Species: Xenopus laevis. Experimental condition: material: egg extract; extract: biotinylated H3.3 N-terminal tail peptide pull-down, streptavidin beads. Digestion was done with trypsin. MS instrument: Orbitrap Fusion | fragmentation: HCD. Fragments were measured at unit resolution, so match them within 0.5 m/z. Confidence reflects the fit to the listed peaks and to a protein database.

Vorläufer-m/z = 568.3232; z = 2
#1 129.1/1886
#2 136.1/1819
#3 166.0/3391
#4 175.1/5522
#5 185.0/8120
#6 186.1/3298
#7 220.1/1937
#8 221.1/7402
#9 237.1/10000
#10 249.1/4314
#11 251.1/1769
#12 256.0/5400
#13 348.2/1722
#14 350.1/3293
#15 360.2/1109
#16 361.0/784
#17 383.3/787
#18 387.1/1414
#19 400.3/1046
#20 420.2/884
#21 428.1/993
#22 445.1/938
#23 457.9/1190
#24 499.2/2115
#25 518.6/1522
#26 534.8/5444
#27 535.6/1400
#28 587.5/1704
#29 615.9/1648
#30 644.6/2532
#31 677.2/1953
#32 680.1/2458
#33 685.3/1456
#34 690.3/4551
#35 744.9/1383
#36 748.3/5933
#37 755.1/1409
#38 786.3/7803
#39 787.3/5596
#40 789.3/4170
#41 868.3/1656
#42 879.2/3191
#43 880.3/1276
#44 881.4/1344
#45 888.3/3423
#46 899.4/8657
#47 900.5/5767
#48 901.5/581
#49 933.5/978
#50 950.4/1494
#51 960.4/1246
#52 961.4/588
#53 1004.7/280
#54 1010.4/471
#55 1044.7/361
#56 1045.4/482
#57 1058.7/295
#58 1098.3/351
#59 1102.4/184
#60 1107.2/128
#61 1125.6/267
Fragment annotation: 175.1 y1 +R, 400.3 y3 +QP, 499.2 y4 +V, 685.3 y5 +W, 786.3 y6 +T, 899.4 y7 +I, 237.1 b2 +VH, 350.1 b3 +I, 383.3 y3-17, 881.4 y7-18, 220.1 b2-17, 900.5 y7 M+1
Suggested sequence: VHITWVQPR [99%]
Modified residues: none; Molecular formula: C53H82N16O12; Calculated mass: 1134.6298 Da; Cleavages seen: 6 of 8; Precursor neutral mass: 1134.632 Da